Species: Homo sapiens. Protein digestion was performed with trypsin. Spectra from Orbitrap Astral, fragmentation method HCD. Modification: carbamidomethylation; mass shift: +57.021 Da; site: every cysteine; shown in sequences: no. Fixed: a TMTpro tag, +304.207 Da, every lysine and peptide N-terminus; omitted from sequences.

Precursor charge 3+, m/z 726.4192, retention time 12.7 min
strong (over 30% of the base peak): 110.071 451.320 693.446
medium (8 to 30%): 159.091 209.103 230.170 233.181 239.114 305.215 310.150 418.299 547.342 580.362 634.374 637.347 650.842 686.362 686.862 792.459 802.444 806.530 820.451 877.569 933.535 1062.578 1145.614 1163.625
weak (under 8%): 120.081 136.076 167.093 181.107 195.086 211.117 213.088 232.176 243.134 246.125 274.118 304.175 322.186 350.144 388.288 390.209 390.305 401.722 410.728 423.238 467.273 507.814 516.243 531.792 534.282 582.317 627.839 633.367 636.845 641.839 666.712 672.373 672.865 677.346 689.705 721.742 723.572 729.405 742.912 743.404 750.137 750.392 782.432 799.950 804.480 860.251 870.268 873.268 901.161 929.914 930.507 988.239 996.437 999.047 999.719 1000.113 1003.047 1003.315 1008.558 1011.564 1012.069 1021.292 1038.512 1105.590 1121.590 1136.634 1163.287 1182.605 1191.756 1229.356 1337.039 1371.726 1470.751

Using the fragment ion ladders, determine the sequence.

Charge 3+ and m/z 726.4192 put the neutral mass of the precursor at 2176.236 Da.

y series, C-terminal end first, starting from the mass of water plus a proton (19.018):
y1 451.320: +432.302 = K(+304.21)
y2 580.362: +129.042 = E
y3 693.446: +113.084 = L/I
y4 806.530: +113.084 = L/I
y5 877.569: +71.039 = A
From the last y ion up to MH+: 1299.67 = a gap of unknown composition

b ladder from the N-terminus, baseline proton = 1.007:
b1 418.299: +417.292 = L/I with the terminal +304.21
b2 547.342: +129.043 = E
b3 634.374: +87.032 = S
b4 820.451: +186.077 = W
b5 933.535: +113.084 = L/I
b6 1062.578: +129.043 = E
b7 1163.625: +101.047 = T
b9 1371.726: +208.101 = possibly A + H (order not shown)

Between the cleavages of b 1163.625 and y 877.569, by the precursor mass: 137.06 = H

The spectrum is assigned to IESWLETHALLEK, calculated mass 2176.239 Da. The ladders do not distinguish L from I.

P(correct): 99%
Fragment matches: 110.07 (Imm-H), 159.09 (Imm-W), 181.11 (int. HA-CO), 209.10 (int. HA), 211.12 (int. TH-CO), 239.11 (int. TH), 243.13 (int. LE), 246.13 (int. SW-CO), 274.12 (int. SW), 305.22 (whole tag), 310.15 (int. THA), 322.19 (int. HAL), 390.31 (a1), 418.30 (b1), 423.24 (int. THAL), 451.32 (y1), 507.81 (y6++), 516.24 (int. ESWL), 547.34 (b2), 580.36 (y2), 634.37 (b3), 641.84 (b8-H2O++), 650.84 (b8++), 686.36 (b9++), 686.86 (b9++ isotope), 693.45 (y3), 742.91 (b10++), 792.46 (a4), 802.44 (b4-H2O), 806.53 (y4), 820.45 (b4), 877.57 (y5), 933.54 (b5), 1062.58 (b6), 1145.61 (b7-H2O), 1163.63 (b7), 1371.73 (b9)